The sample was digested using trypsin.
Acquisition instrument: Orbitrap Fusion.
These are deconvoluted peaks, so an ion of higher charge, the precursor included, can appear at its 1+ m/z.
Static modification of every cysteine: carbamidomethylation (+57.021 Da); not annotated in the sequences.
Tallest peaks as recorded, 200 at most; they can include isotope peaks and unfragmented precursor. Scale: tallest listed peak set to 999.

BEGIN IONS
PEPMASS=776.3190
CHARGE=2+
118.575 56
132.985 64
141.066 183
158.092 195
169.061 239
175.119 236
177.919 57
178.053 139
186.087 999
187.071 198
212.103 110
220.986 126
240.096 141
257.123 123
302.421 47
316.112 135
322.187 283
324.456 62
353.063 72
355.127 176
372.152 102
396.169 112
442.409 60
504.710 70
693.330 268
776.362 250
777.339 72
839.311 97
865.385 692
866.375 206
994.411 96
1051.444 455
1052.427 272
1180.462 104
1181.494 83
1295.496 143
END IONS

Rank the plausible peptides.
ANADEGEGDQNEFR (99%)

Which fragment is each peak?
158.092 = a2+, 169.061 = b2-NH3+, 175.119 = y1+, 186.087 = b2+, 187.071 = internal AD, 240.096 = b3-NH3+, 257.123 = b3+, 316.112 = internal ADE, 322.187 = y2+, 355.127 = b4-NH3+, 372.152 = b4+, 693.330 = y5+, 865.385 = y7+, 1051.444 = y9+

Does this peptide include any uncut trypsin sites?
There are none.

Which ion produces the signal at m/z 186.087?
That's b2+ at m/z 186.087, in other words the first 2 residues (AN), charge 1+.

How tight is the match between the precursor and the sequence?
With a calculated m/z of 776.3189, the error comes to +0.1 ppm.

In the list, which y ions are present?
y1, y2, y5, y7 and y9.